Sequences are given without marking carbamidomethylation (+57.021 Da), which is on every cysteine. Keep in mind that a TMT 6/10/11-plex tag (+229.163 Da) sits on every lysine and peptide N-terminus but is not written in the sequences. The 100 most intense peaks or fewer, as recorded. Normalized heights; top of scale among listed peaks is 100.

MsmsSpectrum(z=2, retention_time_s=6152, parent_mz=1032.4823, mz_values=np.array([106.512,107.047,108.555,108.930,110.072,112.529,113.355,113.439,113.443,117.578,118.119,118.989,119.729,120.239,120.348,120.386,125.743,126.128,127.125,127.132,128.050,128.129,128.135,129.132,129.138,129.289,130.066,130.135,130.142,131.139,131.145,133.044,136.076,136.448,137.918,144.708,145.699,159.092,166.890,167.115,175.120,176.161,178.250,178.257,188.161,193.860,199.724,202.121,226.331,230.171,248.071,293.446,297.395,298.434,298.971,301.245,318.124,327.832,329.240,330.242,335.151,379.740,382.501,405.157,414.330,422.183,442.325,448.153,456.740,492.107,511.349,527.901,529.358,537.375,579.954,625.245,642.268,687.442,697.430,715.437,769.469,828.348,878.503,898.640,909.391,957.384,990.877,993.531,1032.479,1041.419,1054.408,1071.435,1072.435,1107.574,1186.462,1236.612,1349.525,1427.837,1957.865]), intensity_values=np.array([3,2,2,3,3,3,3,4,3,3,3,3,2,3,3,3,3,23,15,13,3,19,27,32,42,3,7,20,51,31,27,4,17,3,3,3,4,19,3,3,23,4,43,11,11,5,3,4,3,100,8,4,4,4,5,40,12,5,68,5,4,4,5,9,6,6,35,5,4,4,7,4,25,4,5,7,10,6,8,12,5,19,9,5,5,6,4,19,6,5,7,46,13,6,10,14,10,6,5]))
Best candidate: VISWYDNEWGYSCR, probability 99%
Calculated mass: 2062.9410 Da
Precursor mass error: +4.4 ppm
Matched intensity: 77%
Bond coverage: 12 of 13
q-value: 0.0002
Protein's organism: Desulfitobacterium hafniense
Assignments: 230.171 tag ion; 329.240 b1; 130.142 reporter ion; 1071.435 y8; 129.138 reporter ion; 301.245 a1; 442.325 b2; 129.132 reporter ion; 131.139 reporter ion; 128.135 reporter ion; 131.145 reporter ion; 529.358 b3; 175.120 y1; 126.128 reporter ion; 130.135 reporter ion; 159.092 immonium W; 828.348 y6; 993.531 b6; 128.129 reporter ion; 136.076 immonium Y; 127.125 reporter ion; 1236.612 b8; 127.132 reporter ion; 1072.435 y8 M+1; 318.124 y2-NH3; 715.437 b4; 642.268 y5; 1186.462 y9; 1349.525 y10; 405.157 y3-NH3; 878.503 b5; 697.430 b4-H2O; 248.071 internal SC; 625.245 y5-NH3; 1054.408 y8-NH3; 511.349 b3-H2O; 687.442 a4; 1032.479 parent^2; 1107.574 b7; 414.330 a2; 422.183 y3; 957.384 y7; 330.242 b1 M+1; 335.151 y2; 133.044 immonium C(cam)

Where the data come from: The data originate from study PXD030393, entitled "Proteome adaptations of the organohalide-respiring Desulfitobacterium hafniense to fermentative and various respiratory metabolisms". Organism of origin: Desulfitobacterium hafniense DCB-2. Conditions of this sample: strain: DCB-2; material: cells; extract: OFF-Gel peptide fraction; fraction: 02. The peptides result from digestion with trypsin. Setup: Orbitrap Fusion Lumos, HCD.